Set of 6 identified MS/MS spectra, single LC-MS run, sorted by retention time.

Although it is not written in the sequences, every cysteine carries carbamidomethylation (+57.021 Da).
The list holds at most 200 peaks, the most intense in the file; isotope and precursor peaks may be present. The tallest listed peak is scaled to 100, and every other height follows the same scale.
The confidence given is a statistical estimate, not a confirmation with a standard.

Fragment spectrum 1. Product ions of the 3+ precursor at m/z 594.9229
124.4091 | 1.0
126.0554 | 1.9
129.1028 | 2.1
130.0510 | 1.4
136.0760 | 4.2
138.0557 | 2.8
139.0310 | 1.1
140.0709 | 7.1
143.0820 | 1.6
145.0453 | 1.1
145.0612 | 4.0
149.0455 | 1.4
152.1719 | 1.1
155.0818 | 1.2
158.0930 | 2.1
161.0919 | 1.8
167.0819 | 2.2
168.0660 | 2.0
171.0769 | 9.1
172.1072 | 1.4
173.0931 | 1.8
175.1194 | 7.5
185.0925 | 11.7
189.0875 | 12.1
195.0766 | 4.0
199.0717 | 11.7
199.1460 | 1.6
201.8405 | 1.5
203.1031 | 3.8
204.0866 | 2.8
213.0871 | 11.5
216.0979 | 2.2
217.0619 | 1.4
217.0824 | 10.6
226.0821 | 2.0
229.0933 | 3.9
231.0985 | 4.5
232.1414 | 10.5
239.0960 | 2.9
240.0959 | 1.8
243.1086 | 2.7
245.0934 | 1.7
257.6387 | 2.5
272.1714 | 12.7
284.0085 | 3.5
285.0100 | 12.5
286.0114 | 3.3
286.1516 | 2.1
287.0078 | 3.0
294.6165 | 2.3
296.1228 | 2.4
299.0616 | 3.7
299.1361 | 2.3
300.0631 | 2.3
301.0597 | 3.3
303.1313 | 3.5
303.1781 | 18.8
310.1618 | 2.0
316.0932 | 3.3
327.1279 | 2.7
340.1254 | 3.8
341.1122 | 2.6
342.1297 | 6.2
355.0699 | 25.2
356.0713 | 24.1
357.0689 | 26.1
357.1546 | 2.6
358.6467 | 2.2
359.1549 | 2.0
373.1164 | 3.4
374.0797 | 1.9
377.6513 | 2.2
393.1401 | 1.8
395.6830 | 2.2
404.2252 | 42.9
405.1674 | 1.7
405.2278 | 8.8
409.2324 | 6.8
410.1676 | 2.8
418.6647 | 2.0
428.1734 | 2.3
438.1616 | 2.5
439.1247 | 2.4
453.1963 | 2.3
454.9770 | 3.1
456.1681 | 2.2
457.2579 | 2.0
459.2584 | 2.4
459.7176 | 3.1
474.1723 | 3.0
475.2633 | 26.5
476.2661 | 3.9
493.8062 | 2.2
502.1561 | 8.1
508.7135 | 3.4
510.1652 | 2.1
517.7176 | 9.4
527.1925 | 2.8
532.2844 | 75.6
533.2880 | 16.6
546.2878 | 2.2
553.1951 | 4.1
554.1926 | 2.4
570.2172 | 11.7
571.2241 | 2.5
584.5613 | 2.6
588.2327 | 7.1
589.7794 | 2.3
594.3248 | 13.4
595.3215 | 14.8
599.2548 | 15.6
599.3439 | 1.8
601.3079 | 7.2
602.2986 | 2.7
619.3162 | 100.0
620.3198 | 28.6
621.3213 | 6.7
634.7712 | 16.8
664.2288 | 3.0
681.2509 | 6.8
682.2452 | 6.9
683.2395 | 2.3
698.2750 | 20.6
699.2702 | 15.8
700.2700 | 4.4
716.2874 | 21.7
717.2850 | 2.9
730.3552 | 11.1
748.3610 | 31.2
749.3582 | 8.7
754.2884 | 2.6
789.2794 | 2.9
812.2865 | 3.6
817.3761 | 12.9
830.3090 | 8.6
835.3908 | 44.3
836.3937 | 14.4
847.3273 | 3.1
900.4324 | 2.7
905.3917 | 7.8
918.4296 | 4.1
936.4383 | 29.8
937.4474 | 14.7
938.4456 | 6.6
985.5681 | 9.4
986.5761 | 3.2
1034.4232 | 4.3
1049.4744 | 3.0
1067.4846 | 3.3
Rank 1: ETENNQMTSESGATAGR, 0.99
Modifications: none
Chemical formula: C67H111N23O32S
Assignments: y7 at 619.32, y6 at 532.28, y9 at 835.39, y4 at 404.23, y8 at 748.36, y10 at 936.44, y7 iso1 at 620.32, y5 at 475.26, b6 at 716.29, b6-H2O at 698.28, y3 at 303.18, y6 iso1 at 533.29, y10 iso1 at 937.45, y9 iso1 at 836.39, y9-H2O at 817.38, TS internal at 189.09, b5-H2O at 570.22, SE-H2O internal at 199.07, b2-H2O at 213.09, y8-H2O at 730.36, SE internal at 217.08, y2 at 232.14, TS-H2O internal at 171.08, y4 iso1 at 405.23, y8 iso1 at 749.36, b7-NH3 at 830.31, y1 at 175.12, y7-H2O at 601.31, b5 at 588.23, y7 iso2 at 621.32, y10 iso2 at 938.45, b3-H2O at 342.13, b2 at 231.10, y10-H2O at 918.43, SG internal at 145.06, y5 iso1 at 476.27, NN internal at 229.09, a2 at 203.10, y11 at 1067.48, b7 at 847.33, y10-H2O(2+) at 459.72, y11-H2O at 1049.47, b6 iso1 at 717.29, NQ internal at 243.11, NNQ internal at 357.15, y6-H2O(2+) at 257.64, b5-H2O iso1 at 571.22, SGA internal at 216.10, b4-H2O at 456.17, y1-NH3 at 158.09, y3-NH3 at 286.15, y7(2+) at 310.16, y5-H2O at 457.26, TS-CO internal at 161.09, AT internal at 173.09, AT-H2O internal at 155.08

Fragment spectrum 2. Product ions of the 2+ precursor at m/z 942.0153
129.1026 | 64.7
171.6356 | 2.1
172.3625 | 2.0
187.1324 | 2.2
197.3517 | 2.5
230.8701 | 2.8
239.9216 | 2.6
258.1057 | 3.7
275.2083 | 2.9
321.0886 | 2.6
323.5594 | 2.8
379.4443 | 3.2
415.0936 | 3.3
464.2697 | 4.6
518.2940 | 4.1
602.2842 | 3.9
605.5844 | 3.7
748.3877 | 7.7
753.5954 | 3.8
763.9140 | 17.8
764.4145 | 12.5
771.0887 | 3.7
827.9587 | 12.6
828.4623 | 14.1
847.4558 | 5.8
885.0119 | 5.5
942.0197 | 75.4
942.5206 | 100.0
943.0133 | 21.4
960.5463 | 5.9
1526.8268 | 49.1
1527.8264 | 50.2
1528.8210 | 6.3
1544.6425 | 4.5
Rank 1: DLKPNGANILVTEENKK, 0.90
Modifications: none
Chemical formula: C81H139N23O28
Assignments: precursor(2+) iso1 at 942.52, precursor(2+) at 942.02, y1-H2O at 129.10, y14 iso1 at 1527.83, y14 at 1526.83, y14(2+) at 763.91, y15(2+) iso1 at 828.46, y15(2+) at 827.96, y14(2+) iso1 at 764.41, y6 at 748.39, y14 iso2 at 1528.82, y8 at 960.55, y7 at 847.46, y4 at 518.29, y2 at 275.21

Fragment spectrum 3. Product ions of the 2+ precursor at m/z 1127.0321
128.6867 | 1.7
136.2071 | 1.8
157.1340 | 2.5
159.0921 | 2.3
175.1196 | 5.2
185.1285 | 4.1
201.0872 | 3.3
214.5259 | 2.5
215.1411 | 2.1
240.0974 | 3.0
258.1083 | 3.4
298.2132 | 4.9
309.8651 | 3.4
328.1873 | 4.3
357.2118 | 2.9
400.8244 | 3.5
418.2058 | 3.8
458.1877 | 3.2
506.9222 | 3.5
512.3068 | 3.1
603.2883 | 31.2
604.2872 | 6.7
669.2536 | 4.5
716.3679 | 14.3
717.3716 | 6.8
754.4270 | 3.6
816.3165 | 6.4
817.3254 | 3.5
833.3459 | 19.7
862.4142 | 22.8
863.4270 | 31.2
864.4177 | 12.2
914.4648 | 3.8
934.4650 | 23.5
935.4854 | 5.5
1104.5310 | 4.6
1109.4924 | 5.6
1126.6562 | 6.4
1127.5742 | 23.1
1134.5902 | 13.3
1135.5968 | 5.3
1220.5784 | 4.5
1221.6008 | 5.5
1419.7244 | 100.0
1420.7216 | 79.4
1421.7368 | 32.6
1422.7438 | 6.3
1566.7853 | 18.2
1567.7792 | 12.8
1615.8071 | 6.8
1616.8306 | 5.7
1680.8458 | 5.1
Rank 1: AEQENNFPTSSIAFLGQNER via the M+1 peak, 0.90
Modifications: none
Chemical formula: C96H146N28O35
Assignments: y13 at 1419.72, y13 iso1 at 1420.72, y13 iso2 at 1421.74, y5 at 603.29, y7 at 863.43, y8 at 934.47, b7 at 833.35, y14 at 1566.79, y6 at 716.37, y10 at 1134.59, y14 iso1 at 1567.78, y6 iso1 at 717.37, y5 iso1 at 604.29, b7-NH3 at 816.32, y13 iso3 at 1422.74, y11 at 1221.60, y10 iso1 at 1135.60, y1 at 175.12, y15 at 1680.85, b6-NH3 at 669.25, IA internal at 185.13, y3 at 418.21, b7-NH3 iso1 at 817.33, EQ internal at 258.11, b2 at 201.09, b4 at 458.19, EQ-H2O internal at 240.10, IA-CO internal at 157.13

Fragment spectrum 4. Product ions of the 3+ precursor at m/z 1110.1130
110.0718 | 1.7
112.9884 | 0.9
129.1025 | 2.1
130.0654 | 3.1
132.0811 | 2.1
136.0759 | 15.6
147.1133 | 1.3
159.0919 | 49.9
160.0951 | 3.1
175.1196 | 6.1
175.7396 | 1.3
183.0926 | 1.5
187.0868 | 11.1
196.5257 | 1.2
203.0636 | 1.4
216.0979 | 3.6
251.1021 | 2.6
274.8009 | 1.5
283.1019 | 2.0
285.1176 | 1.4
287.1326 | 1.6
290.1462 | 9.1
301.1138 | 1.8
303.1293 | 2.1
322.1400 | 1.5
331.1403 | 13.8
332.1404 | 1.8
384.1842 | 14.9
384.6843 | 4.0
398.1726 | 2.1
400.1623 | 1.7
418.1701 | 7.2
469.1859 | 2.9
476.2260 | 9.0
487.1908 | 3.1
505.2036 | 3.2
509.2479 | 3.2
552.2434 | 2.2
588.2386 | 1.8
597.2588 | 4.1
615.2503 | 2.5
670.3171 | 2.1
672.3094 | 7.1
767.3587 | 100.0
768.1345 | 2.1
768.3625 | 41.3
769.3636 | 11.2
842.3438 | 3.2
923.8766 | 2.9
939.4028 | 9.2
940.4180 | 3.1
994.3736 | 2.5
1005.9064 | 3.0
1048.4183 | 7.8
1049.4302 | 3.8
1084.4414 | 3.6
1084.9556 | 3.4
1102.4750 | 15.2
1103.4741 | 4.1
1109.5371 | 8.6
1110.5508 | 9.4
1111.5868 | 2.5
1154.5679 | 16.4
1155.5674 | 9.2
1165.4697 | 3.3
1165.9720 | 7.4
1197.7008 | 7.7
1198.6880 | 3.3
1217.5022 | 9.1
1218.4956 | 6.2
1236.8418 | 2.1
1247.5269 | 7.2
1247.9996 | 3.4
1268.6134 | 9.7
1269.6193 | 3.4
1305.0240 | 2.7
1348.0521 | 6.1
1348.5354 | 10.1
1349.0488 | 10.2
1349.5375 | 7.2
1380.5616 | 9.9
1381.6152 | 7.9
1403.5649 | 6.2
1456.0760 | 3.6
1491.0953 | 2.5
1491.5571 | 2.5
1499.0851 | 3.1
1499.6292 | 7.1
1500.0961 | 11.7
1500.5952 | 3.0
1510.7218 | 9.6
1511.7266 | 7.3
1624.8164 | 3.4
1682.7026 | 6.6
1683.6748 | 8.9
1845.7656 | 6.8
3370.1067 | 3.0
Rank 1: SGWSSQSDYYASYYSSQ(deam)YDYGDPGHWDR, 0.95 or SGWSSQSDYYASYYSSQYDYGDPGHWDR via the M+1 peak, 0.05
Modifications: deamidation on Q17
Chemical formula: C149H186N36O53
Assignments (first sequence): y6 at 767.36, imm. W at 159.09, y6 iso1 at 768.36, imm. Y at 136.08, y9 at 1102.48, y6(2+) at 384.18, b3 at 331.14, y6 iso2 at 769.36, y22(2+) iso1 at 1349.05, y22(2+) at 1348.54, y11 at 1380.56, y8 at 939.40, y2 at 290.15, y10 at 1217.50, y3 at 476.23, y14 at 1683.67, y19(2+) at 1165.97, b4 at 418.17, y23-H2O(2+) at 1403.56, y10 iso1 at 1218.50, y1 at 175.12, y9 iso1 at 1103.47, y6(2+) iso1 at 384.68, SQ internal at 216.10, y18(2+) at 1084.44, y24(2+) at 1456.08, b5 at 505.20, y14(2+) at 842.34, b5-H2O at 487.19, imm. W iso1 at 160.10, y15(2+) at 923.88, y21(2+) at 1305.02, SY internal at 251.10, y25-NH3(2+) at 1491.10, b6-H2O at 615.25, y5 at 670.32, YYA internal at 398.17, SSQ internal at 303.13, b3 iso1 at 332.14, imm. H at 110.07, b4-H2O at 400.16, YAS internal at 322.14

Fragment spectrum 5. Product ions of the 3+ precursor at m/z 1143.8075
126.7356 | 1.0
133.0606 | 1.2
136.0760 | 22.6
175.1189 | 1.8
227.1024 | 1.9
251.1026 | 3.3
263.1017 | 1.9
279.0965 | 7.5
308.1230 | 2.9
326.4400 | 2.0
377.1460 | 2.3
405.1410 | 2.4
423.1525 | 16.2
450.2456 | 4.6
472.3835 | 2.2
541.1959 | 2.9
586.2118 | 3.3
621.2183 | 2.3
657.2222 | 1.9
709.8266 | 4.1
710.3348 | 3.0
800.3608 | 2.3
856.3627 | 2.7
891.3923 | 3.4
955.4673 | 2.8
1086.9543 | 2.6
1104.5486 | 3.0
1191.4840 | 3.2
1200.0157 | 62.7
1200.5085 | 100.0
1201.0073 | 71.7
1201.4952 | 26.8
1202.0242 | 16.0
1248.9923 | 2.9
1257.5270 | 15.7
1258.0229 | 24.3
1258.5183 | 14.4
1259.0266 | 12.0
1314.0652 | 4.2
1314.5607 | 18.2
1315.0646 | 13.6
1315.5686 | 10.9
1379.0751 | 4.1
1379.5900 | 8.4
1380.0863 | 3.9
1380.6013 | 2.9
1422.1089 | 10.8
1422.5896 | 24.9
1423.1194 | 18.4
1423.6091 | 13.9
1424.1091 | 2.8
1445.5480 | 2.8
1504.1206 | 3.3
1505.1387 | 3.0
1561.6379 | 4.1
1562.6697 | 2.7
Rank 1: SGYDYSELDPEMEMAYEGQYDAYRDQFR via the M+1 peak, 0.90
Modifications: none
Chemical formula: C149H206N36O54S2
Assignments: y19(2+) iso1 at 1200.51, y19(2+) iso2 at 1201.01, y19(2+) at 1200.02, y20(2+) iso1 at 1258.02, imm. Y at 136.08, y21(2+) iso1 at 1314.56, b4 at 423.15, y20(2+) at 1257.53, y20(2+) iso2 at 1258.52, y21(2+) iso2 at 1315.06, y20(2+) iso3 at 1259.03, y21(2+) iso3 at 1315.57, y23(2+) at 1422.11, YD internal at 279.10, y3 at 450.25, y21(2+) at 1314.07, y11(2+) at 709.83, y14(2+) at 891.39, b5 at 586.21, YS internal at 251.10, y19-NH3(2+) at 1191.48, y11(2+) iso1 at 710.33, b3 at 308.12, y20-NH3(2+) at 1248.99, y7 at 955.47, y17(2+) at 1086.95, b4-H2O at 405.14, PE internal at 227.10, y1 at 175.12

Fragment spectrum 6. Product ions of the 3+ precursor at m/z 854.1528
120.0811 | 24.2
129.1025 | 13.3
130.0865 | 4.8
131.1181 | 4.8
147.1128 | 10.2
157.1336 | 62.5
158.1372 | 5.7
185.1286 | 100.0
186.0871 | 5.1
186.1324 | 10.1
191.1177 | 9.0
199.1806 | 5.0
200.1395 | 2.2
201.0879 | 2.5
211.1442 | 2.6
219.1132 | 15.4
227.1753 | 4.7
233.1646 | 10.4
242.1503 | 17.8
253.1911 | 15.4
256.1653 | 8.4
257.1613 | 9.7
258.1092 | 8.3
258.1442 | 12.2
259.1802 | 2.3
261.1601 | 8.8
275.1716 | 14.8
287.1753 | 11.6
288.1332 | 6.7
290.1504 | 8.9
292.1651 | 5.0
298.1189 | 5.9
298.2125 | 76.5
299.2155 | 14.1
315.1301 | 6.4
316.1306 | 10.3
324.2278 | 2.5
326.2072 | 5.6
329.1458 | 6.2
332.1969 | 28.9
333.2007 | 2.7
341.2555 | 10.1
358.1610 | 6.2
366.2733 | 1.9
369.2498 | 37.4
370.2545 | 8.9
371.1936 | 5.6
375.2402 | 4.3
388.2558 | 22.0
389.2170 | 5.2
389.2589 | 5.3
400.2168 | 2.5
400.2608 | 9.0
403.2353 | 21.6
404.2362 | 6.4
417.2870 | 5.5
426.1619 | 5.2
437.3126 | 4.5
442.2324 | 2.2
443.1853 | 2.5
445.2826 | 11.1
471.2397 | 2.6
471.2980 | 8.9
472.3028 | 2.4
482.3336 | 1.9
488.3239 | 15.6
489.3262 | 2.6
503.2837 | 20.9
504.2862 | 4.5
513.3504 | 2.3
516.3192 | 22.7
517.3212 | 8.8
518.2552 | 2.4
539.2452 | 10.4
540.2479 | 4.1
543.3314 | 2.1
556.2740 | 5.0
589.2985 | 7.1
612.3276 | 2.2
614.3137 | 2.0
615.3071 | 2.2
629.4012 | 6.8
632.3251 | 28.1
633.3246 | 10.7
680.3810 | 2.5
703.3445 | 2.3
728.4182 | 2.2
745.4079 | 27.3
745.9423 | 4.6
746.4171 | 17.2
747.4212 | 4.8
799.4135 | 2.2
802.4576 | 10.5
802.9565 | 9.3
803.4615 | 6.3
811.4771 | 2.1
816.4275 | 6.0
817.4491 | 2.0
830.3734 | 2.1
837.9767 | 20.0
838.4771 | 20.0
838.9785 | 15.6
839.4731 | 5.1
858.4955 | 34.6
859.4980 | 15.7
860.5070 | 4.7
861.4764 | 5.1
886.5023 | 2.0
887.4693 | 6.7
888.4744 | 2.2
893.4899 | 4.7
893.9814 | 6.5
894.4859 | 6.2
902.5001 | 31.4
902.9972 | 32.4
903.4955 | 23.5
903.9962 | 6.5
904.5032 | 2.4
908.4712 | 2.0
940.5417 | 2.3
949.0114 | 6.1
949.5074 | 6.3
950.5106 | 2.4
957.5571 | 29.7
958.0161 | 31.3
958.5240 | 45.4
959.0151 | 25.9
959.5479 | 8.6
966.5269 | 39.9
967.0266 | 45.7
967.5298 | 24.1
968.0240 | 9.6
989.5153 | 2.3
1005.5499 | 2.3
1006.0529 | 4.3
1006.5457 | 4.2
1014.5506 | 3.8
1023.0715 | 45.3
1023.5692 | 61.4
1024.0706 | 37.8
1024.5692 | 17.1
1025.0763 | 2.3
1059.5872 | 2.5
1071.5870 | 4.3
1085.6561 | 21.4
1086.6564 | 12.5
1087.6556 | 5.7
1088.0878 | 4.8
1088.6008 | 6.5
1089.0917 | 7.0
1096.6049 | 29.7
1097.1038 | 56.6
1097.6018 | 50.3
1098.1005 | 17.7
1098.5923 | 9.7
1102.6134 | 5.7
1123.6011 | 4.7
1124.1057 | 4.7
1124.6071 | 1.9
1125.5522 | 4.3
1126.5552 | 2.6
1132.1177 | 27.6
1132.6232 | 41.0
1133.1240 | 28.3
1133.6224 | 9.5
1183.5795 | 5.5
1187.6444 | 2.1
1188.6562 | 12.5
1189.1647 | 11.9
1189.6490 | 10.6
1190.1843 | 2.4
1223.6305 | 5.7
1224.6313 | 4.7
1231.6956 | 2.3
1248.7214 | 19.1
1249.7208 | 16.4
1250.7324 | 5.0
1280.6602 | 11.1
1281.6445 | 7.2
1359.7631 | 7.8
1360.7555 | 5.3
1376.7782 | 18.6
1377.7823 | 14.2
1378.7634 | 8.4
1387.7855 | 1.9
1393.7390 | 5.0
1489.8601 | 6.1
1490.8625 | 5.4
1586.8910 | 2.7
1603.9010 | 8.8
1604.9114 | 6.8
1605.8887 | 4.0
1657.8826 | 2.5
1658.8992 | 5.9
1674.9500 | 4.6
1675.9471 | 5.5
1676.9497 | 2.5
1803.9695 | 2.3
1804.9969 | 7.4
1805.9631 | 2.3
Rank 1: ALLAFLQEANIQYKVLIEDLQK, 0.99
Modifications: none
Chemical formula: C119H194N28O34
Assignments: b2 at 185.13, b3 at 298.21, a2 at 157.13, y17(2+) iso1 at 1023.57, y18(2+) iso1 at 1097.10, y18(2+) iso2 at 1097.60, y16(2+) iso1 at 967.03, y16-NH3(2+) iso1 at 958.52, y17(2+) at 1023.07, y19(2+) iso1 at 1132.62, y16(2+) at 966.53, y17(2+) iso2 at 1024.07, b4 at 369.25, y7 at 858.50, y15(2+) iso1 at 903.00, y15(2+) at 902.50, y16-NH3(2+) at 958.02, y18(2+) at 1096.60, LAF internal at 332.20, y19(2+) iso2 at 1133.12, y5 at 632.33, y19(2+) at 1132.12, y6 at 745.41, imm. F at 120.08, y16(2+) iso2 at 967.53, y15(2+) iso2 at 903.50, b5 at 516.32, y3 at 388.26, y9 at 1085.66, y4 at 503.28, y14(2+) iso1 at 838.48, y14(2+) at 837.98, y10 at 1248.72, y11 at 1376.78, LQ internal at 242.15, y18(2+) iso3 at 1098.10, y6 iso1 at 746.42, y17(2+) iso3 at 1024.57, y10 iso1 at 1249.72, y7 iso1 at 859.50, y14(2+) iso2 at 838.98, a5 at 488.32, AF internal at 219.11, y2 at 275.17, y11 iso1 at 1377.78, b3 iso1 at 299.22, y1-H2O at 129.10, y20(2+) at 1188.66, y9 iso1 at 1086.66, y2-NH3 at 258.14, y20(2+) iso1 at 1189.16, LLAF internal at 445.28, y5 iso1 at 633.32, FL-CO internal at 233.16, y1 at 147.11, b2 iso1 at 186.13, a4 at 341.26, y2-H2O at 257.16, y16(2+) iso3 at 968.02, y19(2+) iso3 at 1133.62, AF-CO internal at 191.12, b4 iso1 at 370.25, b14 at 1603.90, FL internal at 261.16, b5 iso1 at 517.32, QE internal at 258.11, y11-NH3 at 1359.76, b14 iso1 at 1604.91, b6 at 629.40, y15-NH3(2+) at 893.98, y15(2+) iso3 at 904.00, EAN internal at 315.13, QEA internal at 329.15, y15-NH3(2+) iso1 at 894.49, IED internal at 358.16, y12 at 1489.86, a2 iso1 at 158.14, y9 iso2 at 1087.66, LQE internal at 371.19, y14 iso1 at 1675.95, y12 iso1 at 1490.86, y11-NH3 iso1 at 1360.76, y3 iso1 at 389.26, FLQ internal at 389.22, AN internal at 186.09, y14(2+) iso3 at 839.47, y10 iso2 at 1250.73, YK internal at 292.17, LL-CO internal at 199.18, y1-NH3 at 130.09, y6 iso2 at 747.42, y18-NH3(2+) at 1088.09, y15-H2O(2+) at 893.49, y19-NH3(2+) iso1 at 1124.11, LL internal at 227.18, y7 iso2 at 860.51, y19-NH3(2+) at 1123.60, y14 at 1674.95, y4 iso1 at 504.29, b10 at 1071.59, y17-NH3(2+) at 1014.55, LAF internal iso1 at 333.20, a5 iso1 at 489.33, y14 iso2 at 1676.95, y11-NH3(2+) at 680.38, EA internal at 201.09, y15 at 1803.97, y8-NH3 at 940.54, y10-NH3 at 1231.70, LQEA internal at 442.23, y9(2+) at 543.33, y5-H2O at 614.31, b8 at 886.50, y19-NH3(2+) iso2 at 1124.61

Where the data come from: Sampled organism(s): Homo sapiens. The digestion used trypsin. The spectra were recorded with HCD fragmentation.